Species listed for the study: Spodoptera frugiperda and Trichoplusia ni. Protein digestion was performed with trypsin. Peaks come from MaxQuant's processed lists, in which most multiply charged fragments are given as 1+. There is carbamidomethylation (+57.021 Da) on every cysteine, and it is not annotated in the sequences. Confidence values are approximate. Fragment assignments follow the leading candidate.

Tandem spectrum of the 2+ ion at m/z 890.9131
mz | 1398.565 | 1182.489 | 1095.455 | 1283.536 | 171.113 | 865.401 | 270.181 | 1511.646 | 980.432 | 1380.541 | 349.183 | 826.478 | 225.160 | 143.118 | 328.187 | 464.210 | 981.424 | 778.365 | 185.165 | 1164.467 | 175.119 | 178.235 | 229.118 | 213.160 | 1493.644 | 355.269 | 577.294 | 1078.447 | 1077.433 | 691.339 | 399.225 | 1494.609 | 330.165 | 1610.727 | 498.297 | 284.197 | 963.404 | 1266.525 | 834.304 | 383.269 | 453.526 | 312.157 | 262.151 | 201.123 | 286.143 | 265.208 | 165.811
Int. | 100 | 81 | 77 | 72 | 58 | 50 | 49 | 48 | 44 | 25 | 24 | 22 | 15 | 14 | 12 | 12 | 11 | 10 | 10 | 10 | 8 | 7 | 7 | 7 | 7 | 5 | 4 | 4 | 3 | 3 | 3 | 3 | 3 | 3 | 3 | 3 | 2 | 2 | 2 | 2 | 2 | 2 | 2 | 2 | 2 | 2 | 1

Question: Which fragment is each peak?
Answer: a2+ = 143.118, b2+ = 171.113, y1+ = 175.119, int(VL-CO) = 185.165, int(LD-CO) = 201.123, int(VL) = 213.160, int(LD) = 229.118, y2+ = 262.151, b3+ = 270.181, int(AVL) = 284.197, int(LDT-H2O) = 312.157, int(VLD) = 328.187, int(LDT) = 330.165, y3+ = 349.183, a4+ = 355.269, b4+ = 383.269, int(AVLD) = 399.225, y4+ = 464.210, b5+ = 498.297, y5+ = 577.294, y6+ = 691.339, y7+ = 778.365, y8+ = 865.401, y9-NH3+ = 963.404, y9+ = 980.432, y10+ = 1095.455, y11+ = 1182.489, y12+ = 1283.536, y13-H2O+ = 1380.541, y13+ = 1398.565, y14-H2O+ = 1493.644, y14-NH3+ = 1494.609, y14+ = 1511.646, y15+ = 1610.727

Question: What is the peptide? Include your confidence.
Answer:
1. VAVLDTSN[Deamidated]DSSNLDSSR - almost certain

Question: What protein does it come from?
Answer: Protein 4.1 homolog isoform X1 (LOC113494423, A0A7E5VJS5, Trichoplusia ni), residues 495 to 511.

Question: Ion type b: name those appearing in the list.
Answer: b2, b3, b4 and b5.

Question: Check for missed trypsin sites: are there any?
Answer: No missed cleavages.